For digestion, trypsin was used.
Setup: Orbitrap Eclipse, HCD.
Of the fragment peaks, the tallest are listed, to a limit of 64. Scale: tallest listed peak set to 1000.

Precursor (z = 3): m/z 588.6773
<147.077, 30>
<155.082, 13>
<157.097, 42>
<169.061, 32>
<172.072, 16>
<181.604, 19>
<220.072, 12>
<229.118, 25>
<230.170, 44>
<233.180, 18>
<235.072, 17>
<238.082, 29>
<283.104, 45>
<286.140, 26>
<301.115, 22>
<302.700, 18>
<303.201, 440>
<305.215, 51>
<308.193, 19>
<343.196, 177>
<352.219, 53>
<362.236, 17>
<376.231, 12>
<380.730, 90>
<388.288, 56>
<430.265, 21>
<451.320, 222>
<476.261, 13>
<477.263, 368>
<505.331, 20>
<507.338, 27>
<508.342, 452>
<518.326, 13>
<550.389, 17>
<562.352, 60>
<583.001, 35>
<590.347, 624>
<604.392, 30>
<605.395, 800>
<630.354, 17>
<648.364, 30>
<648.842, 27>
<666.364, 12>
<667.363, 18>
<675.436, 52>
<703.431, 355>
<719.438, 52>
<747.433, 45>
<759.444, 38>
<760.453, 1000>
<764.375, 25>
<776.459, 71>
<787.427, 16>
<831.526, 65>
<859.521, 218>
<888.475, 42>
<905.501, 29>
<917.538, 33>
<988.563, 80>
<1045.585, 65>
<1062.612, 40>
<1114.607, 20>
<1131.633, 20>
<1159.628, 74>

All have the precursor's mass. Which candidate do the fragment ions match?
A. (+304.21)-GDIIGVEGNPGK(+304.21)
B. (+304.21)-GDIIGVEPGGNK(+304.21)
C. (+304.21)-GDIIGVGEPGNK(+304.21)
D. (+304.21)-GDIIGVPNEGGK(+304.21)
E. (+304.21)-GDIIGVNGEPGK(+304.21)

(+304.21)-GDIIGVEGNPGK(+304.21), listed as A.

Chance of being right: 99%
Labelled peaks:
  155.082 int. PG
  157.097 int. GV
  172.072 int. GN
  229.118 int. DI
  283.104 int. EGN-H2O
  286.140 int. GVE
  301.115 int. EGN
  303.201 y3++
  305.215 whole tag
  362.236 b1
  451.320 y1
  477.263 b2
  508.342 y2
  562.352 a3
  583.001 precursor-NH3+++
  590.347 b3
  605.395 y3
  675.436 a4
  703.431 b4
  719.438 y4
  760.453 b5
  776.459 y5
  831.526 a6
  859.521 b6
  888.475 y6-NH3
  905.501 y6
  988.563 b7
  1045.585 b8
  1131.633 a9
  1159.628 b9